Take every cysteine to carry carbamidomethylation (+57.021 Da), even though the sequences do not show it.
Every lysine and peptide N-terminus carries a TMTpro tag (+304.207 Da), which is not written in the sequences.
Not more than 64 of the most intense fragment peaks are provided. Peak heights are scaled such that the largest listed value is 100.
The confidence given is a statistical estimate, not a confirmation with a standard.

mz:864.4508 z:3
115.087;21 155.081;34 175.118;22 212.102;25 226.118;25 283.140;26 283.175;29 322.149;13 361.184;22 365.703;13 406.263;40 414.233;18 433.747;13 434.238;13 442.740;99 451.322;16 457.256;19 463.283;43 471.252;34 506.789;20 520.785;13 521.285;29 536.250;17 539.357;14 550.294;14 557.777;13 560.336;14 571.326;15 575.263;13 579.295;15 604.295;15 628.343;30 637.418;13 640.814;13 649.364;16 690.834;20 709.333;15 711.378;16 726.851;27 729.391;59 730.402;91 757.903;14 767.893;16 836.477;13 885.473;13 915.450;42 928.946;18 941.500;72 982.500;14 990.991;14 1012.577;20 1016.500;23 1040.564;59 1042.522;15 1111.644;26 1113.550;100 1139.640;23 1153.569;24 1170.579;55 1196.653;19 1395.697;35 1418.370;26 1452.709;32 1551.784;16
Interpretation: TGPP[Oxidation]GPGGVVGPQGPTGETGPIGER, probability 75%
Measured neutral mass: 2590.331 Da
Fragment annotation: y11 1113.550, b5 730.402, b8 941.500, y7 729.391, b9 1040.564, y12 1170.579, b2 463.283, y9 915.450, b1 406.263, y14 1395.697, int(GP) 155.081, y15 1452.709, y6 628.343, y15^2 726.851, int(GPQ) 283.140, a10 1111.644, int(GPG) 212.102, int(PQ) 226.118, y12-NH3 1153.569, y10 1016.500, b10 1139.640, y3 361.184, y1 175.118, a9 1012.577, b11 1196.653, y16-NH3^2 767.893, y16 1551.784, y7-H2O 711.378, y5 571.326, b3 560.336, y13-H2O^2 640.814

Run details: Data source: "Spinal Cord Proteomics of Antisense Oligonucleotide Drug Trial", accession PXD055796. Species of origin: Homo sapiens. Sample details: run type: fraction series; material: spinal cord tissue; extract: high-pH reversed-phase peptide fraction; fraction: 58. The proteins underwent trypsin digestion. Fragmentation by HCD; spectra measured on Orbitrap Astral.